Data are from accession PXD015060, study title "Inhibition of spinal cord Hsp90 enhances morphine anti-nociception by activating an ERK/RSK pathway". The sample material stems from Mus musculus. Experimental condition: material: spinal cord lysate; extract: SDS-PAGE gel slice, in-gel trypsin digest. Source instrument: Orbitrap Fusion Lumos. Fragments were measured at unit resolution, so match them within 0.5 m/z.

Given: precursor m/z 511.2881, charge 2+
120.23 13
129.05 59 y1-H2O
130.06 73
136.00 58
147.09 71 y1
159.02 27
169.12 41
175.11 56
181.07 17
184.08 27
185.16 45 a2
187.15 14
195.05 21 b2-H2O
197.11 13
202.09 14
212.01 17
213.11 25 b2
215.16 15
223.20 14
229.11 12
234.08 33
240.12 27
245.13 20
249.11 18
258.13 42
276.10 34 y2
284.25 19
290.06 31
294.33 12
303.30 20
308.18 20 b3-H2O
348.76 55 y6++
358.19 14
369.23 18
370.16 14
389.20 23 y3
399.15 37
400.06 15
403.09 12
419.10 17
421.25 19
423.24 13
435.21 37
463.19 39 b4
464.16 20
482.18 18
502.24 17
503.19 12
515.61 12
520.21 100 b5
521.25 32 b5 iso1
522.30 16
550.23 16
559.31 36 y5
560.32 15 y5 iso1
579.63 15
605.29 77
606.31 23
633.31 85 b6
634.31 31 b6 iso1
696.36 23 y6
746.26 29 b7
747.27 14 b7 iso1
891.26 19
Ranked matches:
* [-17.0265]-QTIHGILEK (99%)
PTMs: cyclisation to pyroglutamate on the N-terminus | Chemical formula: C46H76N12O14 | Precursor error: +1.2 ppm | Matched intensity: 41% | Backbone bonds with an ion: 7 of 8 | Protein match: Fructose-2,6-bisphosphatase TIGAR (Tigar, Q8BZA9) | Residues: 64-72 | Protein's organism: Mus musculus | Neutral mass: 1020.562 Da